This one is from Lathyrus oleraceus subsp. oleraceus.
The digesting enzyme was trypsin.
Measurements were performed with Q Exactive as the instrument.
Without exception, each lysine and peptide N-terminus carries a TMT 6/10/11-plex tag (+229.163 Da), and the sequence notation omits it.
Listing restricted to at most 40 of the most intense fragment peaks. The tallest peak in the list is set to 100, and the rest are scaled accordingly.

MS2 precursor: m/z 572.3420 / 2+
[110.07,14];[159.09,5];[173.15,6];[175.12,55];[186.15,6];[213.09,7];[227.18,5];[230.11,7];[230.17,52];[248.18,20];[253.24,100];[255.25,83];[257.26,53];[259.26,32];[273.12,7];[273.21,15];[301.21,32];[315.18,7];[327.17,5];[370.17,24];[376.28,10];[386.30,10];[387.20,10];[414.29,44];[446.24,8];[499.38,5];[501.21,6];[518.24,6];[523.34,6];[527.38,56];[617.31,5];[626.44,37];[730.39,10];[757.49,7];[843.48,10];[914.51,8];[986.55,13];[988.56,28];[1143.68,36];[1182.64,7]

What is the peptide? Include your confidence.
* AIIVMPDR (confidence 99%)

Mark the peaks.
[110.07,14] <none>;[159.09,5] <none>;[173.15,6] <none>;[175.12,55] <y1>;[186.15,6] <none>;[213.09,7] <none>;[227.18,5] <none>;[230.11,7] <none>;[230.17,52] <intact tag>;[248.18,20] <none>;[253.24,100] <none>;[255.25,83] <none>;[257.26,53] <none>;[259.26,32] <none>;[273.12,7] <y2-NH3>;[273.21,15] <a1>;[301.21,32] <b1>;[315.18,7] <none>;[327.17,5] <none>;[370.17,24] <y3-NH3>;[376.28,10] <none>;[386.30,10] <a2>;[387.20,10] <y3>;[414.29,44] <b2>;[446.24,8] <none>;[499.38,5] <a3>;[501.21,6] <y4-NH3>;[518.24,6] <y4>;[523.34,6] <none>;[527.38,56] <b3>;[617.31,5] <y5>;[626.44,37] <b4>;[730.39,10] <y6>;[757.49,7] <b5>;[843.48,10] <y7>;[914.51,8] <none>;[986.55,13] <none>;[988.56,28] <none>;[1143.68,36] <parent>;[1182.64,7] <none>

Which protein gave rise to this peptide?
Pyruvate decarboxylase 2 (PDC2, P51851, Pisum sativum), residues 146 to 153; number of other genes with the same peptide: 1.

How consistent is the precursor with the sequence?
The m/z should be 572.3415 in theory, so the error is +0.9 ppm.

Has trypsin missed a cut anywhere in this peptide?
None were missed.

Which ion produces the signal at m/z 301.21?
That's b1 at m/z 301.21, in other words the first residue (A), charge 1+.